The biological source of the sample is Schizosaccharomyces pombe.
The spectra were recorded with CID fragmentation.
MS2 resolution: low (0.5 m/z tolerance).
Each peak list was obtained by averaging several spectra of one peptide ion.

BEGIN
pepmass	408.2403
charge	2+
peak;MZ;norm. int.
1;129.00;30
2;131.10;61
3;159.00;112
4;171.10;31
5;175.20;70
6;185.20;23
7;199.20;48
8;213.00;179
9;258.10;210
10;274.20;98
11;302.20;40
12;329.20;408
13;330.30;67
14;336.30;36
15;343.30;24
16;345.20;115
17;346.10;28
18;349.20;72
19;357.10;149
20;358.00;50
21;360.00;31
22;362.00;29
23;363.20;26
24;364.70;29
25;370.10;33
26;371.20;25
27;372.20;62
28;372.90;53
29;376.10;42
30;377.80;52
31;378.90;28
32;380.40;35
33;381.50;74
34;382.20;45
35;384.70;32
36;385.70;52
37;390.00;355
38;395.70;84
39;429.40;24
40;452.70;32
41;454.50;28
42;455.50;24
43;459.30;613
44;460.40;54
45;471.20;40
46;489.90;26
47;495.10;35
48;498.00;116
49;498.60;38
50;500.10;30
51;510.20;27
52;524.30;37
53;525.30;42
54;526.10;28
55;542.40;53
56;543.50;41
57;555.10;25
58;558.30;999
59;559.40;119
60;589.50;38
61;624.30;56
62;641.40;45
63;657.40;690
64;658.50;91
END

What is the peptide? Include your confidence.
SAVVNAVR (prob. 99%)

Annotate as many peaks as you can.
a2+ 131.10
b2+ 159.00
y1+ 175.20
b3+ 258.10
y2+ 274.20
y6++ 329.20
y3+ 345.20
b4+ 357.10
b4+ isotope 358.00
y4+ 459.30
y4+ isotope 460.40
b5+ 471.20
b6-H2O+ 524.30
b6-NH3+ 525.30
y5+ 558.30
y5+ isotope 559.40
b7-NH3+ 624.30
b7+ 641.40
y6+ 657.40
y6+ isotope 658.50

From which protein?
Probable delta-1-pyrroline-5-carboxylate dehydrogenase (SPBC24C6.04, O74766), residues 315 to 322.

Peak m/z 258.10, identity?
m/z 258.10 represents b3+, namely the first 3 residues (SAV), charge 1+.

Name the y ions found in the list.
y1, y2, y3, y4, y5 and y6.

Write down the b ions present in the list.
b2, b3, b4, b5 and b7.